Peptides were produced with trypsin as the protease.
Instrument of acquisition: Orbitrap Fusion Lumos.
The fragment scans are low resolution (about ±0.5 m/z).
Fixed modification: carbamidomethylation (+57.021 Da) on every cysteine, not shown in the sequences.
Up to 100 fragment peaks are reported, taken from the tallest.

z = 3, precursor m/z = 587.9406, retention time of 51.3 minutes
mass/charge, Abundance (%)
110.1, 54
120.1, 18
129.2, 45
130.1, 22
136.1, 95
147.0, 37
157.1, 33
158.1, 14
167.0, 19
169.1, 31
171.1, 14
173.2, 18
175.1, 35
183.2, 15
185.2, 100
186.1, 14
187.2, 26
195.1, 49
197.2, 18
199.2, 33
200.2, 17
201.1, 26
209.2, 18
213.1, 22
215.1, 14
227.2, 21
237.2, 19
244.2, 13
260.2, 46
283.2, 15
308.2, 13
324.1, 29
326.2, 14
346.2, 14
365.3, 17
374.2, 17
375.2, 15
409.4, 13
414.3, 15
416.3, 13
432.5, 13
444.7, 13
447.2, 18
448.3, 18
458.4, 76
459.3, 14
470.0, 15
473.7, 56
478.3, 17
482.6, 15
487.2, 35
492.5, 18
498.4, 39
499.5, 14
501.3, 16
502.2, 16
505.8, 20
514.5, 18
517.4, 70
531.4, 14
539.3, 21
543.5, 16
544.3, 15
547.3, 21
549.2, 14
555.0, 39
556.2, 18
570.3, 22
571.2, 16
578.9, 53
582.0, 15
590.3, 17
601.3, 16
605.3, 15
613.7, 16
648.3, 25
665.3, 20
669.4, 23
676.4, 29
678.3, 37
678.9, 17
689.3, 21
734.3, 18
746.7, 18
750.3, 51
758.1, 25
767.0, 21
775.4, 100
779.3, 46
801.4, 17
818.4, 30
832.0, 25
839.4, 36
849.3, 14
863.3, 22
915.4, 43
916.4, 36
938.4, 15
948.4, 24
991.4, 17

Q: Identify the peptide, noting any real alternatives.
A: {"VIGHEYFHNW(diox)TGNR": 0.90}

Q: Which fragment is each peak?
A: 110.1 immonium H, 120.1 immonium F, 136.1 immonium Y, 157.1 y1-H2O, 175.1 y1, 185.2 a2, 213.1 b2, 346.2 y3, 447.2 y4, 498.4 y11+++, 517.4 y12+++, 555.0 y13+++, 665.3 y5, 678.3 y10++, 775.4 y12++, 779.3 y6, 832.0 y13++

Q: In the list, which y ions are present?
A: y1, y3, y4, y5, y6, y10, y11, y12 and y13.